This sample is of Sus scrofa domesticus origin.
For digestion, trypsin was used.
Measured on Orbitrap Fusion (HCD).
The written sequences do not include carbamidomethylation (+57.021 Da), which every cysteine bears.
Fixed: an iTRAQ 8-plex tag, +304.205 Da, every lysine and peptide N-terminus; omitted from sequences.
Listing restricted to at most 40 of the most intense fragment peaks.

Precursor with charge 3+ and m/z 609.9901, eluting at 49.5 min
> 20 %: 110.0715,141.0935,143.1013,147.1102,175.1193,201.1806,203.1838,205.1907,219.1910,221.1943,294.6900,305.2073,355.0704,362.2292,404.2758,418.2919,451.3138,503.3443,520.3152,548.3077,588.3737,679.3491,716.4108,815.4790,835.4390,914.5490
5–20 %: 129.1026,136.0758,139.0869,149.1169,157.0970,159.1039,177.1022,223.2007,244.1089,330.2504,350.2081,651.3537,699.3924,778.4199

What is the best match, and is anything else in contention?
GWMVGFEEHK 0.99

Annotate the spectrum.
451.3138 is y1 | 588.3737 is y2 | 294.6900 is y2++ | 362.2292 is b1 | 548.3077 is b2 | 679.3491 is b3 | 778.4199 is b4 | 835.4390 is b5 | 350.2081 is y3-H2O++ | 520.3152 is a2 | 651.3537 is a3 | 110.0715 is imm(H)

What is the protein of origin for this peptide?
Dysferlin (A0A8D0WS70), residues 1897 to 1906; it is shared, with other genes numbering 69.